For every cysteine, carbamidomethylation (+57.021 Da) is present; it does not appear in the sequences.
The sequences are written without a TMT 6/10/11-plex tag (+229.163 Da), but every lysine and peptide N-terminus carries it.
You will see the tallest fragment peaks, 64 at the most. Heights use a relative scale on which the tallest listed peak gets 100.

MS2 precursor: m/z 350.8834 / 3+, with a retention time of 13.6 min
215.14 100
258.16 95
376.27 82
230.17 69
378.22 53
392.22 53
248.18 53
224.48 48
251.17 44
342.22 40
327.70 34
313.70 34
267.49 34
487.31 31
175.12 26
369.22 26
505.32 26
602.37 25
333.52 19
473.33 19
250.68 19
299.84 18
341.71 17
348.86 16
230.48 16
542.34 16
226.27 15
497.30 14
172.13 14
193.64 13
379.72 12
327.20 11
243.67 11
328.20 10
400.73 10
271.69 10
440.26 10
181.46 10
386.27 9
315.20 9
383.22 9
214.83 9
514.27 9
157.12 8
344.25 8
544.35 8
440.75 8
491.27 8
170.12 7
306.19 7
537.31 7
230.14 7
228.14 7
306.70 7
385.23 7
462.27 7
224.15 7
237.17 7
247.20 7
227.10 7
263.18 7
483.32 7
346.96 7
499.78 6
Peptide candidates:
#1 RQPAPPR: very likely, 90%
Modifications: only the fixed ones
Calculated monoisotopic mass: 1049.6297 Da
From protein: Large ribosomal subunit protein eL21 (RPL21, P46778)
Protein's organism: Homo sapiens
Measured neutral mass: 1049.628 Da
Marked peaks: {"230.17": "tag ion", "175.12": "y1", "369.22": "y3", "341.71": "b4++", "497.30": "b2-NH3", "193.64": "b1++", "440.26": "y4", "386.27": "b1", "306.19": "b3++", "537.31": "y5"}

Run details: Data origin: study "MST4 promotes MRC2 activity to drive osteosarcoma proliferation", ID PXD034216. The sample originates from Homo sapiens. Protein cleavage by trypsin. Which instrument and fragmentation? Orbitrap Fusion and HCD.